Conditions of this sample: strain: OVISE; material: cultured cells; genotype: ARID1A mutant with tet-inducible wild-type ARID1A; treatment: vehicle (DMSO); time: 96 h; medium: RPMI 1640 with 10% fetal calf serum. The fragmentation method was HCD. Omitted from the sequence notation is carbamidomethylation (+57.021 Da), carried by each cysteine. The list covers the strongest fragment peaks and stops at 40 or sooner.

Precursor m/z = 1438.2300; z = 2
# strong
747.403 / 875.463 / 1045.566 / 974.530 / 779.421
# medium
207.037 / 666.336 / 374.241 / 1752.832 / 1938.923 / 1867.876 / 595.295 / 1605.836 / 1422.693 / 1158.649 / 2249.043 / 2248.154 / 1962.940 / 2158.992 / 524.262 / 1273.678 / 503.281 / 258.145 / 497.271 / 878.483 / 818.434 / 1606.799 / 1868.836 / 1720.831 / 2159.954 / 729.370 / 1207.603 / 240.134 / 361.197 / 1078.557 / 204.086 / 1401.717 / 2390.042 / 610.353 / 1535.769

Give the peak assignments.
374.241,y4+
503.281,y5+
747.403,y7+
818.434,y8+
875.463,y9+
974.530,y10+
1045.566,y11+
1158.649,y12+
1273.678,y13+
1401.717,y14+
1605.836,y16+
1720.831,y17+
1962.940,y19+
258.145,b3+
240.134,b3-H2O+
497.271,b6-H2O+
610.353,b7-H2O+

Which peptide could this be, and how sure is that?
* GLSVASIGDINQDGFQDIAVGAPFEGLGK (very strong)

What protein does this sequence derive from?
Integrin alpha-3 (ITGA3, P26006), residues 370 to 398.

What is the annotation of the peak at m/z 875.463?
For m/z 875.463, the assignment is y9+: the last 9 residues (GAPFEGLGK), charge 1+.

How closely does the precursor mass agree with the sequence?
The calculated m/z equals 1438.2273; accordingly, the error equals +1.9 ppm.

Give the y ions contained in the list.
y4, y5, y7, y8, y9, y10, y11, y12, y13, y14, y16, y17 and y19.